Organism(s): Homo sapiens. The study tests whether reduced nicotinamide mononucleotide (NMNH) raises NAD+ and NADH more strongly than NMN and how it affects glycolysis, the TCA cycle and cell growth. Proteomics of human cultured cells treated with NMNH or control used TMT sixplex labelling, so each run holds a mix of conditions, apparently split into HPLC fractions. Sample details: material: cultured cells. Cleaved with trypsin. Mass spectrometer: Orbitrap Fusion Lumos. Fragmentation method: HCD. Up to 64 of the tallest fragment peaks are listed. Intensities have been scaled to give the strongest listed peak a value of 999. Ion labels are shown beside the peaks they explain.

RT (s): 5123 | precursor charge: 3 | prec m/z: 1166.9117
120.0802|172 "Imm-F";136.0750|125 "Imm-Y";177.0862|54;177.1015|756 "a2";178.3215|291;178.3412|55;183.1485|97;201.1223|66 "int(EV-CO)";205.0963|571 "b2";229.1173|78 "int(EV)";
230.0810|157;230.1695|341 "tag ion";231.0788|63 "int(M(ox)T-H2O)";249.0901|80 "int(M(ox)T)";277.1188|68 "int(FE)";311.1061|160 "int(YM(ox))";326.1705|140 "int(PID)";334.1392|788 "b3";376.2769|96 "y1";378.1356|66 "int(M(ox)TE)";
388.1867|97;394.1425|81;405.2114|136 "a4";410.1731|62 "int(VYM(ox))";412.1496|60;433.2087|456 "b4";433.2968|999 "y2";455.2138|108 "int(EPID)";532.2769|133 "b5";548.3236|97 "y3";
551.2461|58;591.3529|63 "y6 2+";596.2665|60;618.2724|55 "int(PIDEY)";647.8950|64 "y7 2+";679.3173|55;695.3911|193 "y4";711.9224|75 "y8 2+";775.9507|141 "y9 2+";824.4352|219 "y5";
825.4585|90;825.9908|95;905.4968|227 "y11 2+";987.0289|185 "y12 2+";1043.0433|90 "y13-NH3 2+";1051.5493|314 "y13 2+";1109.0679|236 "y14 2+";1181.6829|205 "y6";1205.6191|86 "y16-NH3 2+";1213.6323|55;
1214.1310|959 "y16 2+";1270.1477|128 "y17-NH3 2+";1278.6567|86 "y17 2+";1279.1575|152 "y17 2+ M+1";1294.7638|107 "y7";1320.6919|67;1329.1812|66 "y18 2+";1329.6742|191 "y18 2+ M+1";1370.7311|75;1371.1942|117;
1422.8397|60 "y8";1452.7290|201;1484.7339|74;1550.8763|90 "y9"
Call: GFEVVYM(ox)TEPIDEYC(cam)VQQLK(tmt)EFDGK(tmt)
Reliability: confident, 99%
Modified residues: oxidation on M7, carbamidomethylation on C15, a TMT 6/10/11-plex tag on K20 and a TMT 6/10/11-plex tag on K25 | Calculated monoisotopic mass: 3497.7140 Da | Precursor mass error: -0.2 ppm | Explained intensity: 84% | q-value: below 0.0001 | Precursor neutral mass: 3497.713 Da